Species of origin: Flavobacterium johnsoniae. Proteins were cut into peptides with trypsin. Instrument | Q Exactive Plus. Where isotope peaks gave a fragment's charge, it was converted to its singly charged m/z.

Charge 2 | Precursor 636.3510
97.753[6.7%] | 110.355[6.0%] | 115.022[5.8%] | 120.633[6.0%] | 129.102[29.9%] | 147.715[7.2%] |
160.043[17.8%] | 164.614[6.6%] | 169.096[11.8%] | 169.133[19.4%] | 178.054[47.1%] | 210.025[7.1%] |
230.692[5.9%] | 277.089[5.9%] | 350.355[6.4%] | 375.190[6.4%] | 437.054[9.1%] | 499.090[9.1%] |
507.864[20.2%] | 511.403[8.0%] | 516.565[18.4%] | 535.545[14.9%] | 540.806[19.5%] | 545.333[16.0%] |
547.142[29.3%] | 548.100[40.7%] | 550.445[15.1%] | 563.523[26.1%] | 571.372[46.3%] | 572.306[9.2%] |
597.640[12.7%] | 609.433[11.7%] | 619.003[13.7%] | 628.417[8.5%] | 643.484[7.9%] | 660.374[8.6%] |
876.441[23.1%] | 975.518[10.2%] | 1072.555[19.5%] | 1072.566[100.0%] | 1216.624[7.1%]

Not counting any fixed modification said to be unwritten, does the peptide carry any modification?
Yes - deamidation on N7.

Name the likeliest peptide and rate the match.
1. KAPVSEN(+0.98)ELKR	secure, 98%

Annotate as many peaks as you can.
- y4, 545.333
- y10^2, 572.306
- y5, 660.374
- y7, 876.441
- y8, 975.518
- y9, 1072.566

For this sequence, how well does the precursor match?
The mass error is -0.5 ppm, as the calculated m/z is 636.3513.